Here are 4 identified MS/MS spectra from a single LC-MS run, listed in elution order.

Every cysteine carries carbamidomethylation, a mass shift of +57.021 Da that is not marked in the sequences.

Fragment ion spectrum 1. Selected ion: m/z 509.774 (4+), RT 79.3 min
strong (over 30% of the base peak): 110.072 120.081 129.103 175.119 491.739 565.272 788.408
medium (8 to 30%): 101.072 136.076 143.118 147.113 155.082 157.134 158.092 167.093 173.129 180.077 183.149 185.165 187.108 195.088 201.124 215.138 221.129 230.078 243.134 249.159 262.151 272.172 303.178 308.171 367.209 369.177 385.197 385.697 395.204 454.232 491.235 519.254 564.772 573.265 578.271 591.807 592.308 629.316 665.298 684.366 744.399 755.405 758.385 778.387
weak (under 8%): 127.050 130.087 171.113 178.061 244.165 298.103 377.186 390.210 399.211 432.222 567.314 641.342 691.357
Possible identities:
1. KVNIN[Deamidated]GGAVSLGHPIGMSGAR	very likely
2. KVN[Deamidated]INGGAVSLGHPIGMSGAR	long shot
Too few site-determining ions to place the modification firmly.
Annotated peaks, taking the likeliest candidate: 110.07 [Imm-H] | 158.09 [y1-NH3+] | 175.12 [y1+] | 230.08 [N[Deamidated]GG internal] | 303.18 [y3+] | 308.17 [LGH internal] | 390.21 [y4+] | 395.20 [SLGH internal] | 454.23 [y9-H2O++] | 578.27 [y6+] | 591.81 [y12++] | 592.31 [y12++ M+1] | 641.34 [y13++] | 684.37 [b7+] | 691.36 [y7+] | 755.41 [b8+] | 788.41 [y8+]

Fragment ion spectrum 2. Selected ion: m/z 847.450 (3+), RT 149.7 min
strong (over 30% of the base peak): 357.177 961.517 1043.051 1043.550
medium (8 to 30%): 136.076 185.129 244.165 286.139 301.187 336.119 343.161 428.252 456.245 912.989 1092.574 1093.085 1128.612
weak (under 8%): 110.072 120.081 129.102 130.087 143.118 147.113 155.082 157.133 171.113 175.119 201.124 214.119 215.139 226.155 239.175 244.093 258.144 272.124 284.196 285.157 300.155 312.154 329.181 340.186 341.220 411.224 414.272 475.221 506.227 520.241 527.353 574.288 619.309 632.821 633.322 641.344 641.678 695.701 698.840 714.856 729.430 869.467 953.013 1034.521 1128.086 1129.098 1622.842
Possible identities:
1. GDIAVYPSGNARPTGGAGAVAMLIGPK	very likely
Annotated peaks: 129.10 [y1-H2O+] | 130.09 [y1-NH3+] | 136.08 [Imm-Y] | 143.12 [AV-CO internal] | 147.11 [y1+] | 155.08 [GP internal] | 157.13 [IA-CO internal] | 171.11 [AV internal] | 185.13 [IA internal] | 226.16 [y2-H2O+] | 244.17 [y2+] | 258.14 [a3+] | 284.20 [IAV internal] | 286.14 [b3+] | 300.16 [DIA internal] | 301.19 [y3+] | 329.18 [a4+] | 357.18 [b4+] | 414.27 [y4+] | 428.25 [a5+] | 456.25 [b5+] | 527.35 [y5+] | 619.31 [b6+] | 729.43 [y7+] | 869.47 [y19++] | 912.99 [y20++] | 961.52 [y21++] | 1043.05 [y22++] | 1043.55 [y22++ M+1] | 1092.57 [y23++] | 1093.09 [y23++ M+1]

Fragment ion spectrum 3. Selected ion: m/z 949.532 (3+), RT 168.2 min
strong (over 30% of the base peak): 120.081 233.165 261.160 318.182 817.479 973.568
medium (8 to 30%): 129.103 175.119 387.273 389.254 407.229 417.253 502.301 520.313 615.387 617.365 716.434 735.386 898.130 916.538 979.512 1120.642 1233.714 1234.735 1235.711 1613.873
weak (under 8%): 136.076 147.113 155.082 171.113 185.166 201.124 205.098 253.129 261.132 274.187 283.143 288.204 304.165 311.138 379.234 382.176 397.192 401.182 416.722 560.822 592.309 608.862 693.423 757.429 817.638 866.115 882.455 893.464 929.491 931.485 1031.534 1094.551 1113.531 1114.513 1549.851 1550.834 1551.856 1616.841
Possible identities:
1. AEVFKKHGVYNPNKIFGVTTLDIVR isolated at M+1	very likely
Annotated peaks: 120.08 [Imm-F] | 136.08 [Imm-Y] | 175.12 [y1+] | 201.12 [VT internal] | 205.10 [FG internal] | 233.17 [IF-CO internal] | 261.16 [IF internal] | 274.19 [y2+] | 304.17 [FGV internal] | 318.18 [IFG internal] | 387.27 [y3+] | 389.25 [KIF internal] | 417.25 [IFGV internal] | 502.30 [y4+] | 560.82 [y10++] | 608.86 [y11-NH3++] | 615.39 [y5+] | 617.37 [y11++] | 716.43 [y6+] | 817.48 [y7+] | 916.54 [y8+] | 973.57 [y9+] | 1120.64 [y10+] | 1233.71 [y11+]

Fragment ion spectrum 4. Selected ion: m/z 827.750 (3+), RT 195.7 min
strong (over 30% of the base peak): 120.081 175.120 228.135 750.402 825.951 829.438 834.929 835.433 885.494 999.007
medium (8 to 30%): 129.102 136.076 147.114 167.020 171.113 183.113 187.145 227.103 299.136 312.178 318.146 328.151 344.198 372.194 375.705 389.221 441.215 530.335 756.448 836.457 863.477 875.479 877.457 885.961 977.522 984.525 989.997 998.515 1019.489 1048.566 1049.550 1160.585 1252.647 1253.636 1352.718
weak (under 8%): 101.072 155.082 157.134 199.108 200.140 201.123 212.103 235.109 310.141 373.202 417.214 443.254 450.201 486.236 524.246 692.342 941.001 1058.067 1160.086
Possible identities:
1. [Gln->pyro-Glu]-QFINPETPGYVGFANLPNQVHR	very likely
Annotated peaks: 101.07 [Imm-Q] | 120.08 [Imm-F] | 136.08 [Imm-Y] | 175.12 [y1+] | 310.14 [PET-H2O internal] | 312.18 [y2+] | 318.15 [PGY internal] | 328.15 [PET internal] | 344.20 [a3+] | 372.19 [b3+] | 375.71 [y6++] | 417.21 [PGYV internal] | 486.24 [b4+] | 750.40 [y6+] | 834.93 [y15++] | 835.43 [y15++ M+1] | 863.48 [y7+] | 977.52 [y8+] | 990.00 [y18-NH3++] | 998.52 [y18++] | 1048.57 [y9+] | 1252.65 [y11+]

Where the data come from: The biological source of the sample is Homo sapiens. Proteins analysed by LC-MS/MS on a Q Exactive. Experimental condition: method: Q Exactive, LC-MS/MS. Acquired with HCD fragmentation.